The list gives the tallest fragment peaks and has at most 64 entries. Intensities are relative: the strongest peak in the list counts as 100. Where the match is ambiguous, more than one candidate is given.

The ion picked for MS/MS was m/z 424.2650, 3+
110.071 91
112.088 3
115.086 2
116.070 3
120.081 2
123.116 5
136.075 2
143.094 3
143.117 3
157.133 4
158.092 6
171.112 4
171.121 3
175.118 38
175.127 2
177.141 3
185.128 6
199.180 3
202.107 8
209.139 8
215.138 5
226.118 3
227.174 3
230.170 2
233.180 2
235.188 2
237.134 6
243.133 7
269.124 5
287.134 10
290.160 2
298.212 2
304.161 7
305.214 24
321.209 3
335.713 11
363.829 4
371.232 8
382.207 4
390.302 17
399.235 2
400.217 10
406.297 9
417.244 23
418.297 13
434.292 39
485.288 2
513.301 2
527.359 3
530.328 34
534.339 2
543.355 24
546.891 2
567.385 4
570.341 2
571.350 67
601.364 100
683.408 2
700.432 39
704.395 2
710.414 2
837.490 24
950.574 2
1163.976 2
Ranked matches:
- [+304.2071]-LH[+15.9949]VAILER, 0.30
Neutral mass: 1269.773 Da
Peak identities:
110.071	imm H
143.117	internal VA-CO
157.133	internal AI-CO
158.092	y1-NH3+
171.112	internal VA
175.118	y1+
185.128	internal AI
199.180	internal IL-CO
215.138	internal LE-CO
227.174	internal IL
243.133	internal LE
287.134	y2-NH3+
298.212	internal AIL
304.161	y2+
305.214	tag ion
335.713	b3++
371.232	b4++
390.302	a1+
399.235	y3-H2O+
400.217	y3-NH3+
417.244	y3+
418.297	b1+
513.301	y4-NH3+
530.328	y4+
543.355	a2+
571.350	b2+
601.364	y5+
683.408	y6-NH3+
700.432	y6+

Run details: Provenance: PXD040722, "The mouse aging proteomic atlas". Source organism: Mus musculus. Conditions of this sample: strain: C57BL/6J; genotype: wild type; mixed in run: ages 6, 15, 24 and 30 months. The enzyme used for digestion was trypsin. Instrument used: Orbitrap Fusion Lumos.